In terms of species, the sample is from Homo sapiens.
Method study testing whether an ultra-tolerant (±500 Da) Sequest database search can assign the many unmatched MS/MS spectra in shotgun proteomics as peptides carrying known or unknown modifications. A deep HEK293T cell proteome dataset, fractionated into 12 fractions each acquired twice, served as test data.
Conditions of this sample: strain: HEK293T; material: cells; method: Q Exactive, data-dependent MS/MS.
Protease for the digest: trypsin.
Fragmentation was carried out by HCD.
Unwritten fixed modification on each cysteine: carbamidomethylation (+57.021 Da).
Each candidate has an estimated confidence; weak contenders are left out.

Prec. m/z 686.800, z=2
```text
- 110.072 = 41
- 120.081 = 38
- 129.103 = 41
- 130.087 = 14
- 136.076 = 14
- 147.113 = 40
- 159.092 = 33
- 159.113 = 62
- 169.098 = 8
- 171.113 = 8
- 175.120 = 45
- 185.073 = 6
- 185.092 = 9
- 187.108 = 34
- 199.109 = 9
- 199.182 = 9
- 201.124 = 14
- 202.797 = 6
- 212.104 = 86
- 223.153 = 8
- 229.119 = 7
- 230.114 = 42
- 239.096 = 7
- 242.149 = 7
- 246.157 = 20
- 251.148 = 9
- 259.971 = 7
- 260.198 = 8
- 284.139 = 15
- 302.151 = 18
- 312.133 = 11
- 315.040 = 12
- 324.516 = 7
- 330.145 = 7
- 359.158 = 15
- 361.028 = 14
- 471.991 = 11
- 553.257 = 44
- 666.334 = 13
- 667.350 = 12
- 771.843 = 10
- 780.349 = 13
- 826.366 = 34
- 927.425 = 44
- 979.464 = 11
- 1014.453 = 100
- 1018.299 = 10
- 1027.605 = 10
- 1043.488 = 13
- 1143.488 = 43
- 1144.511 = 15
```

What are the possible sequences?
(+43.01)-SVESTCLCFAR (prob. 90%)

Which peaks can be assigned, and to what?
| m/z | ion |
|---|---|
| 1014.453 | y8 |
| 212.104 | b2-18 |
| 175.120 | y1 |
| 927.425 | y7 |
| 553.257 | y4 |
| 1143.488 | y9 |
| 230.114 | b2 |
| 120.081 | imm(F) |
| 826.366 | y6 |
| 246.157 | y2 |
| 359.158 | b3 |
| 201.124 | internal-VE-28 |
| 666.334 | y5 |
| 229.119 | internal-VE |

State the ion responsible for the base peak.
m/z 1014.453 is identified as y8, representing the last 8 residues (STCLCFAR), charge 1+.

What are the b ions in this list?
b2 and b3.

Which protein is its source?
E3 ubiquitin-protein ligase TRIP12 (TRIP12, Q14669), residues 618 to 628.

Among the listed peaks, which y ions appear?
y1, y2, y4, y5, y6, y7, y8 and y9.